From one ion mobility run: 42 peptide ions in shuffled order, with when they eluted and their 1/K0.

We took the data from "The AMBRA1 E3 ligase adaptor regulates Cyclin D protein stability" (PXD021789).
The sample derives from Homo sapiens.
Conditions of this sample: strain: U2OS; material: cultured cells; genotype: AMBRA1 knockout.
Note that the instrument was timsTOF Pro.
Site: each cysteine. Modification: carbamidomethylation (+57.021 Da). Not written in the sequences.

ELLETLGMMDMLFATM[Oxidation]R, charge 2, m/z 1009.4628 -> 1/K0 1.177, RT 39.8 min
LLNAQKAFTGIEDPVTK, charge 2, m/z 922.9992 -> 1/K0 1.251, RT 21.3 min
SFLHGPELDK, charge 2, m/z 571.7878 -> 1/K0 0.905, RT 14.1 min
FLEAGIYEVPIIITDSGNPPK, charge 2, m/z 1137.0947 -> 1/K0 1.262, RT 32.9 min
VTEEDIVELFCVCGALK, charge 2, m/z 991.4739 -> 1/K0 1.229, RT 34.1 min
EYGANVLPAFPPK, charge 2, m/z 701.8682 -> 1/K0 1.039, RT 27.7 min
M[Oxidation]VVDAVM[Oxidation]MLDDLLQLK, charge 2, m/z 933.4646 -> 1/K0 1.157, RT 41.8 min
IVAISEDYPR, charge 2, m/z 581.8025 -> 1/K0 0.923, RT 16.0 min
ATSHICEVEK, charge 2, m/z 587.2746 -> 1/K0 0.928, RT 1.3 min
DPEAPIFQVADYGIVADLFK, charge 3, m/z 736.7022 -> 1/K0 0.971, RT 41.8 min
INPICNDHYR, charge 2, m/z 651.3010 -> 1/K0 0.963, RT 9.0 min
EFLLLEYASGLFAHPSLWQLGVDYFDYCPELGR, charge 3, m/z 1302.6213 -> 1/K0 1.209, RT 46.9 min
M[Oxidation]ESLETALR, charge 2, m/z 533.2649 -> 1/K0 0.868, RT 13.3 min
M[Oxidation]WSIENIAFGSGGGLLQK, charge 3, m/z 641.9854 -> 1/K0 0.939, RT 31.1 min
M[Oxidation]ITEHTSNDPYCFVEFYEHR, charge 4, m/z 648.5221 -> 1/K0 0.905, RT 22.6 min
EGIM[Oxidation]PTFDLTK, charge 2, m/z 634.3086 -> 1/K0 0.939, RT 19.8 min
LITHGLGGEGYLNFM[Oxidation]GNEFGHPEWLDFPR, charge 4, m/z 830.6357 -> 1/K0 1.025, RT 31.1 min
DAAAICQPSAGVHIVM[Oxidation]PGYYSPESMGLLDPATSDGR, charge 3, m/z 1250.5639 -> 1/K0 1.124, RT 28.5 min
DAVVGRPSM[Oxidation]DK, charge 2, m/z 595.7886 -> 1/K0 0.893, RT 1.3 min
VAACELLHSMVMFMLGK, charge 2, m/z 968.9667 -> 1/K0 1.217, RT 41.3 min
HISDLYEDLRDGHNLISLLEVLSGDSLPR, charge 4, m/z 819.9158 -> 1/K0 0.942, RT 41.4 min
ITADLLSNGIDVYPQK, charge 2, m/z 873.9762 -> 1/K0 1.126, RT 24.9 min
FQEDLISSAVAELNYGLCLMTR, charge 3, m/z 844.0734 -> 1/K0 0.970, RT 44.7 min
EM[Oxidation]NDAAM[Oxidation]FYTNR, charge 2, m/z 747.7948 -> 1/K0 0.981, RT 11.7 min
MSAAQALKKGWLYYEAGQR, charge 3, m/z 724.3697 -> 1/K0 0.983, RT 35.6 min
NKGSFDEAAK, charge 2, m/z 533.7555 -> 1/K0 0.863, RT 0.1 min
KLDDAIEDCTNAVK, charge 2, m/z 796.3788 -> 1/K0 1.025, RT 12.8 min
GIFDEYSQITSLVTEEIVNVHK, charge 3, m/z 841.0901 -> 1/K0 1.077, RT 40.0 min
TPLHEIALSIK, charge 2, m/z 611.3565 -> 1/K0 0.969, RT 18.8 min
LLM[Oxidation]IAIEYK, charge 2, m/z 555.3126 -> 1/K0 0.913, RT 17.6 min
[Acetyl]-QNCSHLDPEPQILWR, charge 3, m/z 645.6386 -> 1/K0 0.897, RT 18.5 min
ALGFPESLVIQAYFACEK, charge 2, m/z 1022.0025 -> 1/K0 1.232, RT 35.8 min
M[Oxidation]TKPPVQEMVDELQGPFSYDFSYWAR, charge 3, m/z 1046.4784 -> 1/K0 1.088, RT 36.0 min
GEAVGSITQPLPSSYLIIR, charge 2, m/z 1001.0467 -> 1/K0 1.177, RT 28.0 min
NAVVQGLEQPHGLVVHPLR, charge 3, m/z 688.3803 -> 1/K0 0.908, RT 19.8 min
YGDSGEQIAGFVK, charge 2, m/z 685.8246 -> 1/K0 0.989, RT 17.6 min
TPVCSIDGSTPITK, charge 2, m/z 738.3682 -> 1/K0 1.023, RT 14.1 min
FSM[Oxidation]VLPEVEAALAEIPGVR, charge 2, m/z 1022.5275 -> 1/K0 1.179, RT 37.4 min
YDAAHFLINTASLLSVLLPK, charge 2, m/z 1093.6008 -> 1/K0 1.241, RT 46.7 min
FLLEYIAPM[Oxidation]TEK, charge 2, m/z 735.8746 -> 1/K0 1.026, RT 25.2 min
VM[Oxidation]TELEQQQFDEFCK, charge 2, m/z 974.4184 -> 1/K0 1.145, RT 19.4 min
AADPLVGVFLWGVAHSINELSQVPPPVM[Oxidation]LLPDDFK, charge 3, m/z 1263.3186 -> 1/K0 1.187, RT 47.0 min